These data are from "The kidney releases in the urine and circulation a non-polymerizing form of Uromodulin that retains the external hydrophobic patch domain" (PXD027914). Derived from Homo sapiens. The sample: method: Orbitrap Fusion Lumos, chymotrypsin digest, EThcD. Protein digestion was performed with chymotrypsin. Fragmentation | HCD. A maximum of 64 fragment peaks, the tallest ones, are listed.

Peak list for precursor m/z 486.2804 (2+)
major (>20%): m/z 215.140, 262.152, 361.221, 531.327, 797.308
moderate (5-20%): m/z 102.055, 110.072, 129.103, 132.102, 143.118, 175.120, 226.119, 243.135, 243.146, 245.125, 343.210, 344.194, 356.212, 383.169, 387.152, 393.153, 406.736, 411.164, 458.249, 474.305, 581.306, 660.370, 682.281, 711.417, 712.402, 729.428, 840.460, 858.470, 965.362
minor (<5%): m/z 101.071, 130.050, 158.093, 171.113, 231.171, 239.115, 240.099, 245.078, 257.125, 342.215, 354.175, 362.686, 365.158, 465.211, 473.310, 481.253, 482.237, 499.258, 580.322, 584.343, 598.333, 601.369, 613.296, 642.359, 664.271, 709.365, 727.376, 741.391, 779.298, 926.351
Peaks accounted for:
  132.102 y1 +L
  231.171 y2 +V
  473.310 y4 +NK
  601.369 y5 +Q
  729.428 y6 +Q
  858.470 y7 +E
  243.135 b2 +LE
  499.258 b4 +QQ
  613.296 b5 +N
  741.391 b6 +K
  840.460 b7 +V
  584.343 y5-NH3
  712.402 y6-NH3
  362.686 b6-NH3²⁺
  215.140 a2
  101.071 imm(Q)
  102.055 imm(E)
Matches:
1. LEQQNKVL	0.99
Modified residues: none
Elemental formula: C42H74N12O14
Precursor error: +1.5 ppm
Share of listed intensity explained: 22%
Bonds covered: 7 of 7
Order taken from the database: none